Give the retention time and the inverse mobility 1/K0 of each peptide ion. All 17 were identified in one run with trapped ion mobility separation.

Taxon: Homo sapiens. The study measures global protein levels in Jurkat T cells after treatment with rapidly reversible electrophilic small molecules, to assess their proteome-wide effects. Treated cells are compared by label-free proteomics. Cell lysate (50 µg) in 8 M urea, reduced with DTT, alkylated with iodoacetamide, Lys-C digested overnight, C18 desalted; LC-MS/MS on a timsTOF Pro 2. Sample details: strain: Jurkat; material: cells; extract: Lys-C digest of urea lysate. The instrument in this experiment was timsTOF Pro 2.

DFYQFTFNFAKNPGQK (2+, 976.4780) RT 40.2 min; 1/K0 = 1.210
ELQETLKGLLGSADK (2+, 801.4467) RT 36.5 min; 1/K0 = 1.073
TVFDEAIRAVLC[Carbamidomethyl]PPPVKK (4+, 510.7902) RT 42.6 min; 1/K0 = 0.782
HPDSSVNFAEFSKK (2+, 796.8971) RT 21.8 min; 1/K0 = 1.058
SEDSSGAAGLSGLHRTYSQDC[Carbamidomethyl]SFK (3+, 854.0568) RT 25.2 min; 1/K0 = 1.045
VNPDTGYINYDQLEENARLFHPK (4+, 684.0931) RT 36.1 min; 1/K0 = 0.914
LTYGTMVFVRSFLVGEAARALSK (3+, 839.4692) RT 48.4 min; 1/K0 = 1.090
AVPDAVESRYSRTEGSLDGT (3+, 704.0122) RT 25.7 min; 1/K0 = 0.878
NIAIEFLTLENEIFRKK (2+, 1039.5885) RT 48.5 min; 1/K0 = 1.267
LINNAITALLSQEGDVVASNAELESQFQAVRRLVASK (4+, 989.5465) RT 53.6 min; 1/K0 = 1.114
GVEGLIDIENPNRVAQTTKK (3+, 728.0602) RT 29.9 min; 1/K0 = 0.986
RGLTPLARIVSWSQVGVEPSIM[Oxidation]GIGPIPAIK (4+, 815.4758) RT 45.7 min; 1/K0 = 1.090
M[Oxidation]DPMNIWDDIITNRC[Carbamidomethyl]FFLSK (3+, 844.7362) RT 51.1 min; 1/K0 = 0.948
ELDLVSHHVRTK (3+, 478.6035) RT 19.5 min; 1/K0 = 0.777
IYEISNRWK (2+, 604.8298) RT 25.8 min; 1/K0 = 0.948
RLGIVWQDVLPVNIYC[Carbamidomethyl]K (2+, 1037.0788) RT 44.4 min; 1/K0 = 1.195
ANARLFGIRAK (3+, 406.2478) RT 21.5 min; 1/K0 = 0.723